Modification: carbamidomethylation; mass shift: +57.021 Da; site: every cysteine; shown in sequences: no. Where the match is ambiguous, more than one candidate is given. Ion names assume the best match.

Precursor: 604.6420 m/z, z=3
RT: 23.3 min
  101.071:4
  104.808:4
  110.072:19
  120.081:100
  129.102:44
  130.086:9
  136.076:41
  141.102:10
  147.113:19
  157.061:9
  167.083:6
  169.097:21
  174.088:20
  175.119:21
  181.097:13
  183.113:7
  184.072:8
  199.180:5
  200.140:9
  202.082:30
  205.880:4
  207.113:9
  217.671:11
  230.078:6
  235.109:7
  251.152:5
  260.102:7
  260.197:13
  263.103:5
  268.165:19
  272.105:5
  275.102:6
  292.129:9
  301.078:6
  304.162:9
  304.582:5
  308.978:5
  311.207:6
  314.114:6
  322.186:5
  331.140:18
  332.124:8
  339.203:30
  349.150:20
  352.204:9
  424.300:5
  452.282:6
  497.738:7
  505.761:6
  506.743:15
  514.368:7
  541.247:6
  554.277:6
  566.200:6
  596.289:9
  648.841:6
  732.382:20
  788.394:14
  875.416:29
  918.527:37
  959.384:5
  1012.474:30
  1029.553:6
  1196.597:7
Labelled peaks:
120.081 F immonium
202.082 b2
1012.474 y9
339.203 int PAVA
875.416 y8
169.097 int PA
175.119 y1
732.382 y14^2
349.150 b3
174.088 a2
110.072 H immonium
268.165 int PAV
331.140 b3-H2O
506.743 y9^2
788.394 y7
141.102 int PA-CO
207.113 int SF-CO
304.162 y2
184.072 b2-H2O
332.124 b3-NH3
497.738 y9-H2O^2
1196.597 y11
235.109 int SF
554.277 y10-H2O^2
322.186 int AIH
251.152 int IH
101.071 Q immonium
Interpretation: NSFPAVAIHSGLQGEER
Assignment confidence: almost certain, 99%
PTMs: none
Molecular formula: C78H122N24O26
Theoretical neutral mass: 1810.8962 Da
Mass error: +4.4 ppm
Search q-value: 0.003
Taxon: Anncaliia algerae
Order not shown by the fragments: N1-S2, P4-V6, A7-I8, G11-E15

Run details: The biological source of the sample is Anncaliia algerae. The study sought new polar tube proteins of the microsporidian Anncaliia algerae. Polar tubes were purified from germinated spores, and their proteins were extracted in three ways (total extract, SDS extract, and sequential SDS then DTT extract) and identified by LC-MS/MS. Spores germinated 2 h at 20 °C; polar tubes sonicated and purified by centrifugation; proteins extracted (total SDS/DTT, SDS, or sequential SDS then DTT), trypsin digested; nano-LC C18, Q Exactive HF-X, data-dependent acquisition, Mascot search. The protease used was trypsin. Precursors were fragmented using HCD.